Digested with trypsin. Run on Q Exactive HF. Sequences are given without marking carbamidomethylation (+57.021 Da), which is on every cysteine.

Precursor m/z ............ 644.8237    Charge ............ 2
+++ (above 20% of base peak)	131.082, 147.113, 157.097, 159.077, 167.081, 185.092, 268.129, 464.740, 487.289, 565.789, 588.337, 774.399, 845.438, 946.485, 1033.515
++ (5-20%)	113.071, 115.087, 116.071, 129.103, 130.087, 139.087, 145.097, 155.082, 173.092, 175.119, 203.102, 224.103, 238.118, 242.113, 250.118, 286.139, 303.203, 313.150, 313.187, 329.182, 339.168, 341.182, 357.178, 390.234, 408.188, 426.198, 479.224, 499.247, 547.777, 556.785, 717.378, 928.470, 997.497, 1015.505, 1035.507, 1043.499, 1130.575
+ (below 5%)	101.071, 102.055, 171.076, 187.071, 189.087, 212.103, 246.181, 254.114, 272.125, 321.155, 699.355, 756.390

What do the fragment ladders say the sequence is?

Neutral mass 1287.633 Da (precursor m/z 644.8237, 2+).

Reading the y ions from the C-terminus, with water plus a proton (19.018) as the start:
y1 147.113: +128.095 = K
y2 246.181: +99.068 = V
y3 303.203: +57.022 = G
y4 390.234: +87.031 = S
y5 487.289: +97.055 = P
y6 588.337: +101.048 = T
y7 717.378: +129.041 = E
y8 774.399: +57.021 = G
y9 845.438: +71.039 = A
y10 946.485: +101.047 = T
y11 1033.515: +87.030 = S
y12 1130.575: +97.060 = P
Whole peptide (MH+) minus the last y ion: 158.07 = perhaps A + S, or G + T (order unknown)

These steps get as far as <gap 158.07>PSTAGETPSGVK, leaving the gaps open.

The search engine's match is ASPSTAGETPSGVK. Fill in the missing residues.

- AS: calculated 158.069, observed 158.07
The peptide's calculated mass is 1287.631 Da.

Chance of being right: 99%
Marked peaks:
* 102.055 = immonium E
* 129.103 = y1-H2O
* 130.087 = y1-NH3
* 131.082 = a2
* 145.097 = int(TA-CO)
* 147.113 = y1
* 155.082 = int(TA-H2O)
* 157.097 = int(GV)
* 159.077 = b2
* 167.081 = int(SP-H2O)
* 171.076 = int(ST-H2O)
* 173.092 = int(TA)
* 185.092 = int(SP)
* 187.071 = int(GE)
* 189.087 = int(ST)
* 224.103 = int(PSG-H2O)
* 238.118 = b3-H2O
* 242.113 = int(PSG)
* 246.181 = y2
* 254.114 = int(SPS-H2O)
* 268.129 = int(PST-H2O)
* 272.125 = int(SPS)
* 286.139 = int(PST)
* 303.203 = y3
* 341.182 = int(PSGV)
* 357.178 = int(PSTA)
* 390.234 = y4
* 426.198 = b5-H2O
* 464.740 = y10-H2O 2+
* 487.289 = y5
* 556.785 = y12-H2O 2+
* 565.789 = y12 2+
* 588.337 = y6
* 717.378 = y7
* 756.390 = y8-H2O
* 774.399 = y8
* 845.438 = y9
* 928.470 = y10-H2O
* 946.485 = y10
* 1015.505 = y11-H2O
* 1033.515 = y11
* 1130.575 = y12